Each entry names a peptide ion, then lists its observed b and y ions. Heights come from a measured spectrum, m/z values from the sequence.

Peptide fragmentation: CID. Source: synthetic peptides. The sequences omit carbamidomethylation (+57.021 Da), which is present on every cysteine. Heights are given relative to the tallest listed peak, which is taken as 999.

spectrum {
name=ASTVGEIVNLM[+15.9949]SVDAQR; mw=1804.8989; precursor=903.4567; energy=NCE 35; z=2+
mz: 303.178, int: 50 "y2+"
mz: 359.193, int: 10 "b4+"
mz: 374.215, int: 170 "y3+"
mz: 489.242, int: 579 "y4+"
mz: 545.257, int: 40 "b6+"
mz: 588.310, int: 110 "y5+"
mz: 658.341, int: 130 "b7+"
mz: 675.342, int: 579 "y6+"
mz: 724.364, int: 40 "y13++"
mz: 757.409, int: 130 "b8+"
mz: 773.898, int: 80 "y14++"
mz: 822.377, int: 599 "y7+"
mz: 824.422, int: 80 "y15++"
mz: 867.938, int: 10 "y16++"
mz: 871.452, int: 200 "b9+"
mz: 935.461, int: 260 "y8+"
mz: 984.536, int: 200 "b10+"
mz: 1049.504, int: 999 "y9+"
mz: 1131.571, int: 240 "b11+"
mz: 1148.573, int: 769 "y10+"
mz: 1218.604, int: 40 "b12+"
mz: 1261.657, int: 270 "y11+"
mz: 1317.672, int: 180 "b13+"
mz: 1390.699, int: 50 "y12+"
mz: 1432.699, int: 100 "b14+"
mz: 1447.721, int: 200 "y13+"
mz: 1503.736, int: 40 "b15+"
mz: 1631.795, int: 60 "b16+"
}

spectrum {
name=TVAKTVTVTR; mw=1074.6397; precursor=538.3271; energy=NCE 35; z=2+
mz: 175.119, int: 50 "y1+"
mz: 201.123, int: 130 "b2+"
mz: 272.160, int: 60 "b3+"
mz: 276.167, int: 30 "y2+"
mz: 375.235, int: 40 "y3+"
mz: 400.255, int: 70 "b4+"
mz: 400.747, int: 10 "b8++"
mz: 402.751, int: 150 "y7++"
mz: 438.269, int: 689 "y8++"
mz: 476.283, int: 200 "y4+"
mz: 487.803, int: 80 "y9++"
mz: 501.303, int: 130 "b5+"
mz: 575.351, int: 330 "y5+"
mz: 600.372, int: 50 "b6+"
mz: 676.399, int: 999 "y6+"
mz: 701.419, int: 20 "b7+"
mz: 800.488, int: 20 "b8+"
mz: 804.494, int: 170 "y7+"
mz: 875.531, int: 370 "y8+"
mz: 901.535, int: 20 "b9+"
}

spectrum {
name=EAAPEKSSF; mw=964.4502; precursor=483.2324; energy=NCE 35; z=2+
mz: 166.086, int: 90 "y1+"
mz: 201.087, int: 20 "b2+"
mz: 253.118, int: 40 "y2+"
mz: 272.124, int: 60 "b3+"
mz: 340.150, int: 20 "y3+"
mz: 347.674, int: 999 "y6++"
mz: 357.177, int: 40 "b7++"
mz: 383.193, int: 130 "y7++"
mz: 400.693, int: 110 "b8++"
mz: 468.245, int: 60 "y4+"
mz: 597.288, int: 30 "y5+"
mz: 694.341, int: 240 "y6+"
mz: 765.378, int: 50 "y7+"
mz: 800.378, int: 30 "b8+"
}

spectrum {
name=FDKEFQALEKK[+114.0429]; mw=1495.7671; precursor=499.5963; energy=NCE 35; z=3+
mz: 259.650, int: 40 "y3++"
mz: 261.156, int: 170 "y1+"
mz: 263.103, int: 120 "b2+"
mz: 316.192, int: 250 "y4++"
mz: 334.158, int: 30 "b5++"
mz: 351.711, int: 180 "y5++"
mz: 389.251, int: 320 "y2+"
mz: 391.198, int: 90 "b3+"
mz: 398.187, int: 739 "b6++"
mz: 415.740, int: 110 "y6++"
mz: 433.706, int: 509 "b7++"
mz: 489.274, int: 60 "y7++"
mz: 490.248, int: 410 "b8++"
mz: 518.293, int: 859 "y3+"
mz: 520.240, int: 80 "b4+"
mz: 553.796, int: 20 "y8++"
mz: 554.769, int: 70 "b9++"
mz: 617.843, int: 360 "y9++"
mz: 618.817, int: 110 "b10++"
mz: 631.377, int: 999 "y4+"
mz: 667.309, int: 120 "b5+"
mz: 675.357, int: 170 "y10++"
mz: 702.414, int: 759 "y5+"
mz: 795.367, int: 140 "b6+"
mz: 866.404, int: 260 "b7+"
mz: 979.488, int: 20 "b8+"
mz: 1108.531, int: 10 "b9+"
}

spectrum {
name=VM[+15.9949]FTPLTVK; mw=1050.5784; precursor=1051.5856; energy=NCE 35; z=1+
mz: 347.229, int: 50 "y3+"
mz: 394.180, int: 20 "b3+"
mz: 460.313, int: 10 "y4+"
mz: 495.227, int: 120 "b4+"
mz: 557.366, int: 999 "y5+"
mz: 658.413, int: 120 "y6+"
mz: 705.364, int: 140 "b6+"
mz: 805.482, int: 380 "y7+"
mz: 806.412, int: 180 "b7+"
mz: 905.480, int: 320 "b8+"
mz: 952.517, int: 60 "y8+"
}

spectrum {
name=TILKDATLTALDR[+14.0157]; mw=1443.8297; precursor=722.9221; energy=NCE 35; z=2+
mz: 215.139, int: 40 "b2+"
mz: 304.162, int: 20 "y2+"
mz: 328.223, int: 50 "b3+"
mz: 417.246, int: 60 "y3+"
mz: 456.318, int: 40 "b4+"
mz: 479.284, int: 20 "b9++"
mz: 488.283, int: 130 "y4+"
mz: 495.267, int: 10 "y9++"
mz: 559.314, int: 420 "y10++"
mz: 571.345, int: 140 "b5+"
mz: 589.330, int: 280 "y5+"
mz: 615.856, int: 779 "y11++"
mz: 628.858, int: 50 "b12++"
mz: 642.382, int: 140 "b6+"
mz: 672.398, int: 30 "y12++"
mz: 702.414, int: 210 "y6+"
mz: 743.430, int: 60 "b7+"
mz: 803.462, int: 290 "y7+"
mz: 856.514, int: 100 "b8+"
mz: 874.499, int: 370 "y8+"
mz: 957.562, int: 40 "b9+"
mz: 989.526, int: 999 "y9+"
mz: 1028.599, int: 30 "b10+"
mz: 1117.621, int: 200 "y10+"
mz: 1141.683, int: 20 "b11+"
mz: 1230.705, int: 110 "y11+"
mz: 1256.710, int: 100 "b12+"
}

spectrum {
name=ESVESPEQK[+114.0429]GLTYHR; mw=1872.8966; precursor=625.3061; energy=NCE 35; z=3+
mz: 288.648, int: 20 "y4++"
mz: 312.178, int: 20 "y2+"
mz: 316.150, int: 20 "b3+"
mz: 345.190, int: 10 "y5++"
mz: 373.701, int: 30 "y6++"
mz: 445.193, int: 10 "b4+"
mz: 475.241, int: 60 "y3+"
mz: 494.770, int: 60 "y7++"
mz: 532.225, int: 10 "b5+"
mz: 558.799, int: 50 "y8++"
mz: 576.289, int: 110 "y4+"
mz: 593.273, int: 40 "b10++"
mz: 671.847, int: 509 "y10++"
mz: 689.373, int: 20 "y5+"
mz: 715.363, int: 999 "y11++"
mz: 746.394, int: 50 "y6+"
mz: 758.320, int: 10 "b7+"
mz: 779.884, int: 280 "y12++"
mz: 829.418, int: 60 "y13++"
mz: 872.934, int: 10 "y14++"
}

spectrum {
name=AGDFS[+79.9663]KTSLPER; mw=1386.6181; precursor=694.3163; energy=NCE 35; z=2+
mz: 244.093, int: 30 "b3+"
mz: 304.162, int: 10 "y2+"
mz: 391.161, int: 30 "b4+"
mz: 401.214, int: 999 "y3+"
mz: 494.213, int: 10 "b9++"
mz: 499.239, int: 30 "y8++"
mz: 514.298, int: 230 "y4+"
mz: 542.739, int: 30 "b10++"
mz: 558.160, int: 20 "b5+"
mz: 572.774, int: 120 "y9++"
mz: 607.260, int: 20 "b11++"
mz: 630.287, int: 220 "y10++"
mz: 658.798, int: 80 "y11++"
mz: 686.255, int: 30 "b6+"
mz: 702.378, int: 190 "y6+"
mz: 787.302, int: 80 "b7+"
mz: 830.473, int: 110 "y7+"
mz: 874.334, int: 50 "b8+"
mz: 987.418, int: 300 "b9+"
mz: 997.471, int: 40 "y8+"
mz: 1213.514, int: 30 "b11+"
}

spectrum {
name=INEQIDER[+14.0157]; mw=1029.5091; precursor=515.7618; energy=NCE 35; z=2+
mz: 189.135, int: 130 "y1+"
mz: 228.134, int: 330 "b2+"
mz: 318.177, int: 240 "y2+"
mz: 337.677, int: 20 "y5++"
mz: 357.177, int: 270 "b3+"
mz: 402.198, int: 70 "y6++"
mz: 433.204, int: 719 "y3+"
mz: 459.220, int: 280 "y7++"
mz: 485.235, int: 220 "b4+"
mz: 546.288, int: 559 "y4+"
mz: 598.320, int: 200 "b5+"
mz: 674.347, int: 470 "y5+"
mz: 713.346, int: 130 "b6+"
mz: 803.389, int: 999 "y6+"
mz: 842.389, int: 70 "b7+"
mz: 917.432, int: 170 "y7+"
}

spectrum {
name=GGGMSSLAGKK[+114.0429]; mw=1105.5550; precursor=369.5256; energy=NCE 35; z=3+
mz: 115.050, int: 110 "b2+"
mz: 172.072, int: 70 "b3+"
mz: 223.640, int: 20 "y3++"
mz: 259.158, int: 150 "y4++"
mz: 261.156, int: 50 "y1+"
mz: 303.112, int: 160 "b4+"
mz: 315.700, int: 110 "y5++"
mz: 389.251, int: 40 "y2+"
mz: 390.144, int: 40 "b5+"
mz: 402.732, int: 929 "y7++"
mz: 423.711, int: 40 "b10++"
mz: 446.272, int: 370 "y3+"
mz: 468.253, int: 260 "y8++"
mz: 477.176, int: 50 "b6+"
mz: 496.763, int: 999 "y9++"
mz: 517.309, int: 330 "y4+"
mz: 525.274, int: 40 "y10++"
mz: 590.260, int: 70 "b7+"
mz: 630.393, int: 60 "y5+"
mz: 717.425, int: 10 "y6+"
mz: 804.457, int: 10 "y7+"
}

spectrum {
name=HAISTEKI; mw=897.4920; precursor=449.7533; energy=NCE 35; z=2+
mz: 132.102, int: 20 "y1+"
mz: 209.103, int: 460 "b2+"
mz: 260.197, int: 200 "y2+"
mz: 322.187, int: 140 "b3+"
mz: 384.206, int: 110 "b7++"
mz: 389.239, int: 20 "y3+"
mz: 409.219, int: 40 "b4+"
mz: 490.287, int: 30 "y4+"
mz: 510.267, int: 60 "b5+"
mz: 577.319, int: 210 "y5+"
mz: 639.310, int: 999 "b6+"
mz: 690.403, int: 509 "y6+"
mz: 761.440, int: 230 "y7+"
mz: 767.405, int: 220 "b7+"
}

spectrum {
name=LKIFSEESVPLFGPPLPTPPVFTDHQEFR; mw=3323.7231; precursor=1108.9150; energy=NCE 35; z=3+
mz: 322.187, int: 12 "y2+"
mz: 466.715, int: 12 "y7++"
mz: 540.249, int: 24 "y8++"
mz: 579.289, int: 24 "y4+"
mz: 638.309, int: 24 "y10++"
mz: 686.836, int: 470 "y11++"
mz: 695.884, int: 12 "b12++"
mz: 716.347, int: 129 "y5+"
mz: 718.413, int: 35 "b6+"
mz: 724.395, int: 12 "b13++"
mz: 772.922, int: 24 "b14++"
mz: 785.886, int: 129 "y13++"
mz: 821.448, int: 24 "b15++"
mz: 831.374, int: 35 "y6+"
mz: 842.428, int: 12 "y14++"
mz: 847.456, int: 47 "b7+"
mz: 877.990, int: 24 "b16++"
mz: 890.954, int: 35 "y15++"
mz: 926.516, int: 24 "b17++"
mz: 932.422, int: 71 "y7+"
mz: 934.488, int: 35 "b8+"
mz: 939.481, int: 306 "y16++"
mz: 967.992, int: 353 "y17++"
mz: 1025.567, int: 24 "b19++"
mz: 1033.556, int: 341 "b9+"
mz: 1041.526, int: 82 "y18++"
mz: 1074.093, int: 35 "b20++"
mz: 1079.490, int: 71 "y8+"
mz: 1146.594, int: 999 "y20++"
mz: 1178.559, int: 24 "y9+"
mz: 1196.128, int: 47 "y21++"
mz: 1197.161, int: 71 "b22++"
mz: 1239.644, int: 153 "y22++"
mz: 1243.693, int: 59 "b11+"
mz: 1247.685, int: 35 "b23++"
mz: 1275.612, int: 47 "y10+"
mz: 1304.166, int: 71 "y23++"
mz: 1305.199, int: 35 "b24++"
mz: 1368.687, int: 94 "y24++"
mz: 1372.664, int: 188 "y11+"
mz: 1373.728, int: 165 "b25++"
mz: 1390.762, int: 141 "b12+"
mz: 1412.203, int: 188 "y25++"
mz: 1437.757, int: 12 "b26++"
mz: 1447.783, int: 94 "b13+"
mz: 1473.712, int: 24 "y12+"
mz: 1485.737, int: 282 "y26++"
mz: 1502.279, int: 35 "b27++"
mz: 1542.279, int: 259 "y27++"
mz: 1544.836, int: 35 "b14+"
mz: 1570.765, int: 200 "y13+"
mz: 1575.813, int: 24 "b28++"
mz: 1754.973, int: 59 "b16+"
mz: 1780.902, int: 24 "y15+"
mz: 1934.976, int: 24 "y17+"
mz: 1953.073, int: 24 "b18+"
}

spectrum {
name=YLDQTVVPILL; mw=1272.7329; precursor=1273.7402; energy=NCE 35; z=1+
mz: 392.182, int: 34 "b3+"
mz: 455.323, int: 193 "y4+"
mz: 520.240, int: 79 "b4+"
mz: 554.391, int: 193 "y5+"
mz: 621.288, int: 57 "b5+"
mz: 653.460, int: 45 "y6+"
mz: 720.356, int: 193 "b6+"
mz: 754.507, int: 57 "y7+"
mz: 819.425, int: 999 "b7+"
mz: 882.566, int: 11 "y8+"
mz: 916.477, int: 45 "b8+"
mz: 997.593, int: 68 "y9+"
mz: 1029.562, int: 613 "b9+"
mz: 1142.646, int: 726 "b10+"
}